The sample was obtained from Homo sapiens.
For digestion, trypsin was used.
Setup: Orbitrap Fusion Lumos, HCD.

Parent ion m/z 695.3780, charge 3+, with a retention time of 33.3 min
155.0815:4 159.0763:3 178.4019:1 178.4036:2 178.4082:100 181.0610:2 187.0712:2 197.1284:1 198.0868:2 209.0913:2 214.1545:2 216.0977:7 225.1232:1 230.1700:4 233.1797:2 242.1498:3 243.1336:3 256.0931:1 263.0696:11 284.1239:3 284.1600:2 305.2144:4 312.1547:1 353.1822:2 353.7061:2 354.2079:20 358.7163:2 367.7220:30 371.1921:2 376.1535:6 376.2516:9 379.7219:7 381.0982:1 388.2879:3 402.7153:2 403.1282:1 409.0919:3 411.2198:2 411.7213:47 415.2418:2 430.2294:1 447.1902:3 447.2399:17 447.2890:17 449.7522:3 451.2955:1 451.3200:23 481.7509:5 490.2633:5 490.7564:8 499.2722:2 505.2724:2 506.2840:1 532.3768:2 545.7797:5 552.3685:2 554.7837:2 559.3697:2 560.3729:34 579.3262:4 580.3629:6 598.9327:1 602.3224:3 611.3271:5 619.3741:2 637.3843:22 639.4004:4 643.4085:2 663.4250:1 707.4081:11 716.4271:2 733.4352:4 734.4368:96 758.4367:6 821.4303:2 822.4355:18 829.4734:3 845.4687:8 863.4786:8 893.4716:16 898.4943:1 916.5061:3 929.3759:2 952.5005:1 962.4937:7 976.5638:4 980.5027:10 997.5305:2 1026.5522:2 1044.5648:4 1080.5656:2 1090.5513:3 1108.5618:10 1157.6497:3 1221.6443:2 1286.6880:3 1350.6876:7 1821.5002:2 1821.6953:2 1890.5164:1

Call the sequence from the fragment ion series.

The precursor appears at m/z 695.3780 with charge 3+; its neutral mass is 2083.112 Da.

The y-ion series, read from the C-terminus, with a start of 19.018 (water plus a proton):
y1 451.3200: +432.3022 = K(+304.21)
y2 580.3629: +129.0429 = E
y3 637.3843: +57.0214 = G
y4 734.4368: +97.0525 = P
y5 863.4786: +129.0418 = E
y6 976.5638: +113.0852 = L/I
Delta (MH+ - last y): 1107.56 = residues not identified by this step

b series (read from the N-terminus; start 1.007, a proton):
b1 376.2516: +375.2443 = A with the terminal +304.21
b2 447.2890: +71.0374 = A
b3 560.3729: +113.0839 = L/I
b4 707.4081: +147.0352 = M(+15.99)
b5 822.4355: +115.0274 = D
b6 893.4716: +71.0361 = A
b7 980.5027: +87.0311 = S
b8 1108.5618: +128.0591 = Q
b9 1221.6443: +113.0825 = L/I
b10 1350.6876: +129.0433 = E

Record: peptide (+304.21)-AALM(+15.99)DASQLEPGEK(+304.21), matched; mass 2083.112 Da, calculated. The ladders do not distinguish L from I.

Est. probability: 0.99
Assignments: y4 734.4368, b3 560.3729, y4^2 367.7220, y1 451.3200, y3 637.3843, b5 822.4355, b2 447.2890, b6 893.4716, int(M(+15.99)D) 263.0696, b4 707.4081, b8 1108.5618, b7 980.5027, b1 376.2516, y5 863.4786, y5-H2O 845.4687, b7-H2O 962.4937, b10 1350.6876, int(SQ) 216.0977, y2 580.3629, b5-CH4SO 758.4367, int(LM(+15.99)D) 376.1535, int(PG) 155.0815, tag ion 305.2144, b8-CH4SO 1044.5648, y6 976.5638, b6-CH4SO 829.4734, b10-CH4SO 1286.6880, int(AS) 159.0763, int(EPG) 284.1239, int(QL) 242.1498, int(ALM(+15.99)D) 447.1902, b8-H2O 1090.5513, b7-CH4SO 916.5061, int(LE) 243.1336, b9-CH4SO 1157.6497, int(QL-CO) 214.1545, a3 532.3768, int(QLE) 371.1921, b9 1221.6443, int(DA) 187.0712, int(QLE-H2O) 353.1822, y4-H2O^2 358.7163, y3-H2O 619.3741, a8 1080.5656, b4-CH4SO 643.4085, int(SQ-H2O) 198.0868, y4-H2O 716.4271, int(LE-H2O) 225.1232